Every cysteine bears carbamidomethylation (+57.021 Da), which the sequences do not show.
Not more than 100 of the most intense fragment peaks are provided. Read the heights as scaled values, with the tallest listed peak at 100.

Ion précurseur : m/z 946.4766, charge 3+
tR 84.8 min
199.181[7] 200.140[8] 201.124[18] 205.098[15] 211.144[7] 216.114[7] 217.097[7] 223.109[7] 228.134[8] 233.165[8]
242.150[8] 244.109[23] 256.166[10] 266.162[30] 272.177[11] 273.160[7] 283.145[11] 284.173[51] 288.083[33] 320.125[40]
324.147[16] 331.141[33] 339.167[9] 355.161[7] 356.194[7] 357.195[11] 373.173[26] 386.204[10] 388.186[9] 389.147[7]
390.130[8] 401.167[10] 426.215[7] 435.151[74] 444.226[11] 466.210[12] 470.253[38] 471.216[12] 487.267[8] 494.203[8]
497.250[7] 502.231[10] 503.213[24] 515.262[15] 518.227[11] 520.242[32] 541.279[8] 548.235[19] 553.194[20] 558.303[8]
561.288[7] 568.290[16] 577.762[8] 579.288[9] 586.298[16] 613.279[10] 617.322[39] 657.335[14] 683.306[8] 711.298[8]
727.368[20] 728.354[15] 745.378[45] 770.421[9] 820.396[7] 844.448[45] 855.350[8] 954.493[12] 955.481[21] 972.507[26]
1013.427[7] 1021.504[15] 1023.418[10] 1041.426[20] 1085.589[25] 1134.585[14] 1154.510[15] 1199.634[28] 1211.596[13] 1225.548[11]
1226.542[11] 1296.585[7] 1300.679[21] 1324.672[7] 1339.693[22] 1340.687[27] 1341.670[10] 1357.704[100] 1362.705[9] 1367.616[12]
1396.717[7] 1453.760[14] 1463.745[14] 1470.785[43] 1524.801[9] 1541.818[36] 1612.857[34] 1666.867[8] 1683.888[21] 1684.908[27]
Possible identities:
* FGDDLYSGWLAAALGTNLQVQFWHK (prob. 99%)
PTMs: none
Intensity explained: 69%
Bonds covered: 21 of 24
Protein: Deoxyribonuclease-2-alpha (DNASE2, O00115)
Protein positions: 234-258
Species: Homo sapiens
Neutral mass: 2836.408 Da
Order not fixed by the main ion series: F1-G2, S7-G8, H24-K25
Annotated peaks:
NL-CO internal: 200.140
b2: 205.098
GW-CO internal: 216.114
NL internal: 228.134
LQ internal: 242.150
GW internal: 244.109
LAA internal: 256.166
y2-H2O: 266.162
y2: 284.173
GDD internal: 288.083
b3: 320.125
WH internal: 324.147
SGW internal: 331.141
NLQ internal: 356.194
GWL internal: 357.195
LGTN internal: 386.204
GDDL internal: 401.167
b4: 435.151
SGWL internal: 444.226
y3: 470.253
FWH internal: 471.216
YSGW internal: 494.203
a5: 520.242
b5: 548.235
y4: 617.322
a6: 683.306
b6: 711.298
y5-NH3: 728.354
y5: 745.378
y6: 844.448
b8: 855.350
y7-NH3: 955.481
y7: 972.507
b9-H2O: 1023.418
b9: 1041.426
y8: 1085.589
b10: 1154.510
y9: 1199.634
b11: 1225.548
b11 isotope: 1226.542
b12: 1296.585
y10: 1300.679
y11-H2O: 1339.693
y11-NH3: 1340.687
y11: 1357.704
b13: 1367.616
y12-NH3: 1453.760
y12: 1470.785
y13-NH3: 1524.801
y13: 1541.818
y14: 1612.857
y15-NH3: 1666.867
y15: 1683.888

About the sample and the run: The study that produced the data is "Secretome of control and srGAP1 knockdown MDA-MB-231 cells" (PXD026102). Material from Homo sapiens was analysed. Recorded for this sample: strain: MDA-MB-231; material: conditioned medium (secretome); health: breast cancer; time: 48 h conditioning. The protein sample was treated with trypsin for digestion. Measurements were performed with Q Exactive HF as the instrument.